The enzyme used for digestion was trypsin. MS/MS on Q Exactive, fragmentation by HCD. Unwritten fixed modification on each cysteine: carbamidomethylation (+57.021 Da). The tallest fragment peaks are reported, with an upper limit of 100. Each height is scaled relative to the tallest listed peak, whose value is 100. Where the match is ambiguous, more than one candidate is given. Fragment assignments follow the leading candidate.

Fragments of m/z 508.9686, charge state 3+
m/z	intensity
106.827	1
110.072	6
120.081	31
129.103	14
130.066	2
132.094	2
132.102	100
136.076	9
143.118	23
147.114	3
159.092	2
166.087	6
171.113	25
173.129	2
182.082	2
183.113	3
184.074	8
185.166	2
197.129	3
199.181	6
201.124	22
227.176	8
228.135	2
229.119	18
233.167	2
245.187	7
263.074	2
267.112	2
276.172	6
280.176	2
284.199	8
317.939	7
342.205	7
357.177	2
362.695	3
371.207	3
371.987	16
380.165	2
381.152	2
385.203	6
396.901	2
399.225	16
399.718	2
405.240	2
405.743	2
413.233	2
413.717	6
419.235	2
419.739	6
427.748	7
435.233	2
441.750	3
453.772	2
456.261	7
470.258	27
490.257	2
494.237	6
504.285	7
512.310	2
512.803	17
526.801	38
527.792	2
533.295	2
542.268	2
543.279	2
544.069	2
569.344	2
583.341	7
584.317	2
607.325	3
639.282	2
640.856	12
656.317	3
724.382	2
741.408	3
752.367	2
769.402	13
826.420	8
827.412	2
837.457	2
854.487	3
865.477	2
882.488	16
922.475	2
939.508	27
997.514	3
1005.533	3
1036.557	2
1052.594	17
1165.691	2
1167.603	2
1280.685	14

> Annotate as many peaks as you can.
y1 +I at 132.102, y2 +I at 245.187, b2 +FK at 276.172, b3 +H at 413.233, b5 +EN at 656.317, b6 +I at 769.402, b6^2 at 385.203, b7 +I at 882.488, b7^2 at 441.750, b8 +G at 939.508, b8^2 at 470.258, b9 +I at 1052.594, b9^2 at 526.801, b10^2 +L at 583.341, b11^2 +D at 640.856, y2-H2O at 227.176, y3-H2O at 342.205, b8-NH3 at 922.475, a6 at 741.408, a7 at 854.487, internal IG-CO at 143.118, internal IG at 171.113, internal LD-CO at 201.124, internal NI at 228.135, internal LD at 229.119, internal HE at 267.112, internal IIG at 284.199, internal ENI at 357.177, internal HEN at 381.152, internal GILD at 399.225, internal HENI at 494.237, imm H at 110.072, imm F at 120.081

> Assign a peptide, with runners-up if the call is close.
FKHENIIGILDII - secure, 99%

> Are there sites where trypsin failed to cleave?
The missed-cleavage count is 1, with no cut after K2.